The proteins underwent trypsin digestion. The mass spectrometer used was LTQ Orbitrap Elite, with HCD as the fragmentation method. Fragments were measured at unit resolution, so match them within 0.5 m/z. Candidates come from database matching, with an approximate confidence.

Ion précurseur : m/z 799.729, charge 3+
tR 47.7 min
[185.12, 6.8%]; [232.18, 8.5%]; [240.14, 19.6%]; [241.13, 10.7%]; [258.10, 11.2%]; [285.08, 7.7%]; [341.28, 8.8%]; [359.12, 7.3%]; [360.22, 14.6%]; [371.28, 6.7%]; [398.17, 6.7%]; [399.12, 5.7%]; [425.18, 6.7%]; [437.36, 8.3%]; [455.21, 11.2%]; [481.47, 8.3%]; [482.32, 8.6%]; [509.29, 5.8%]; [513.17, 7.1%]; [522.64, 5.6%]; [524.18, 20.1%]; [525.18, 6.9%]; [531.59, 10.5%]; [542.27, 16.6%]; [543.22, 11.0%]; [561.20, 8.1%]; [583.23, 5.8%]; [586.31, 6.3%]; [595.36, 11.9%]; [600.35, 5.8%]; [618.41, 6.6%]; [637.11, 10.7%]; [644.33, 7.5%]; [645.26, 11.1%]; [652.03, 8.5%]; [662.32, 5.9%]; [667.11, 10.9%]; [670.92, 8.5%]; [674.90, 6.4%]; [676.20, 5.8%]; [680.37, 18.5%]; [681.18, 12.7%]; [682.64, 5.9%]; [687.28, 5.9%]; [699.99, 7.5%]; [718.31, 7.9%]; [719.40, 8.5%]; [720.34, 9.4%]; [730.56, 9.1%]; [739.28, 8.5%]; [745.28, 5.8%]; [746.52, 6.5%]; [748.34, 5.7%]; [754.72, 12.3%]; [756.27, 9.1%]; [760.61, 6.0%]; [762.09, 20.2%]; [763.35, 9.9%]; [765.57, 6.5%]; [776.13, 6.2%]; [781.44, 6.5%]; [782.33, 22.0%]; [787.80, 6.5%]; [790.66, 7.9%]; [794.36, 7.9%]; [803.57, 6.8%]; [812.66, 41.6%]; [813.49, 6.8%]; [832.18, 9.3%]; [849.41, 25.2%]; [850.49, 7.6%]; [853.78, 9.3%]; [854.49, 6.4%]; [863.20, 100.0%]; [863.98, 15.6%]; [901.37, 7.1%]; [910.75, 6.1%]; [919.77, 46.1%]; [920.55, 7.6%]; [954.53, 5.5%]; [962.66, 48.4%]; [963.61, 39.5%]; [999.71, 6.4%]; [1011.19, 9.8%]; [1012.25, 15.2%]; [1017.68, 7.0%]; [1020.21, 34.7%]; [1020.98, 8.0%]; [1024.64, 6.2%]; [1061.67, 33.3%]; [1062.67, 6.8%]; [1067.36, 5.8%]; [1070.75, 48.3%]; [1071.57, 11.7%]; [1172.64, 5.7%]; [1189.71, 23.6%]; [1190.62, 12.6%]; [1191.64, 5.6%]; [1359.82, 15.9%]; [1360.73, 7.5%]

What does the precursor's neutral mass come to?
Neutral mass = 3 × (m/z − 1.00728) = 2396.165 Da.

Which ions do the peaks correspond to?
232.18 is y2, 360.22 is y3, 849.41 is y7, 962.66 is y8, 1061.67 is y9, 531.59 is y9^2, 1189.71 is y10, 595.36 is y10^2, 652.03 is y11^2, 1359.82 is y12, 680.37 is y12^2, 762.09 is y13^2, 812.66 is y14^2, 863.20 is y15^2, 919.77 is y16^2, 1020.21 is y18^2, 1070.75 is y19^2, 258.10 is b2, 359.12 is b3, 240.14 is b2-H2O, 341.28 is b3-H2O, 455.21 is b4-H2O, 542.27 is b5-H2O or y14^3, 850.49 is y7 M+1, 1062.67 is y9 M+1, 1190.62 is y10 M+1, 1360.73 is y12 M+1

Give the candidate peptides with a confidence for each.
{"EQTNSLTTYGIQVIMENDKGR": "99%"}

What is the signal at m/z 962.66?
Ion y8 is the peak at m/z 962.66: the last 8 residues (IMENDKGR), charge 1+.

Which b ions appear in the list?
b2 and b3.

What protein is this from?
Uncharacterized protein (Ccel_0539, B8I6M9, Ruminiclostridium cellulolyticum), residues 34 to 54.